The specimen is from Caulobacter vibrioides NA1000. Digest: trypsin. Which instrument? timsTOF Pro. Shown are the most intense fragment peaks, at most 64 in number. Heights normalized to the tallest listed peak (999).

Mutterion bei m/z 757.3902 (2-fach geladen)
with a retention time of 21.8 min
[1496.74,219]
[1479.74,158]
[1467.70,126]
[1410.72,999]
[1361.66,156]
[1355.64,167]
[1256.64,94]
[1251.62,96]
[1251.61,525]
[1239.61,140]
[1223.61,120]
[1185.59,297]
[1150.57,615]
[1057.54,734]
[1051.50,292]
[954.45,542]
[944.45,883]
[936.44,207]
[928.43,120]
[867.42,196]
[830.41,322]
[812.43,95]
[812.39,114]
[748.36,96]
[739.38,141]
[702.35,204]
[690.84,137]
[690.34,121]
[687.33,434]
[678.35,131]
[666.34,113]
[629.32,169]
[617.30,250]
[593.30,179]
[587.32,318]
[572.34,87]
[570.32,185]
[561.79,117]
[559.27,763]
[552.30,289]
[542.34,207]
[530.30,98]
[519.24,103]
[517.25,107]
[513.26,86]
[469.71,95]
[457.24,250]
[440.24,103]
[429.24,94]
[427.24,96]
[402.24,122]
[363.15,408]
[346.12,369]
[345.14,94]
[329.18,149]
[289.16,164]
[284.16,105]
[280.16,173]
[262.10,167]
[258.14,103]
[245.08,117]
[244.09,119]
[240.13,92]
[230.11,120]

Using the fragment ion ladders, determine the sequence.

Neutral precursor mass: 1512.766 Da, from m/z 757.3902 at charge 2+.

y series read C-terminus first; origin at water plus a proton (19.018):
y2 289.16: +270.14 = perhaps N + R (order unknown)
y3 402.24: +113.08 = L/I
y4 530.30: +128.06 = Q
y5 587.32: +57.02 = G
y6 702.35: +115.03 = D
y7 830.41: +128.06 = Q
y8 944.45: +114.04 = N
y9 1057.54: +113.09 = L/I
y10 1185.59: +128.05 = Q
y11 1256.64: +71.05 = A
Delta mass, final y ion to intact peptide (MH+): 257.13 = perhaps A + W, or E + K, or R + T (order unknown)

Reading from the N-terminal end, the b series starts at a proton (1.007):
b ion 258.14: +257.13 = perhaps A + W, or E + K, or R + T (order unknown)
b ion 329.18: +71.04 = A
b ion 457.24: +128.06 = Q
b ion 570.32: +113.08 = L/I
b ion 812.43: +242.11 = perhaps E + L/I, or N + Q (order unknown)

Result: [gap 257.13]AQLNQDGQL[gap 270.14], incomplete where a mass is shown. Each L may be isoleucine.

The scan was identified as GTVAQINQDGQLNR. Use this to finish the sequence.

257.13: GTV, 257.138 by calculation
270.14: NR, 270.144 by calculation
Peptide mass: 1512.764 Da (calculated).

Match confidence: 99%
Assignments: 240.13 = b3-H2O, 258.14 = b3, 289.16 = y2, 329.18 = b4, 402.24 = y3, 429.24 = a5, 457.24 = b5, 530.30 = y4, 552.30 = b6-H2O, 570.32 = b6, 587.32 = y5, 593.30 = y10++, 678.35 = y12++, 702.35 = y6, 812.39 = y7-H2O, 812.43 = b8, 830.41 = y7, 944.45 = y8, 1057.54 = y9, 1185.59 = y10, 1239.61 = y11-NH3, 1256.64 = y11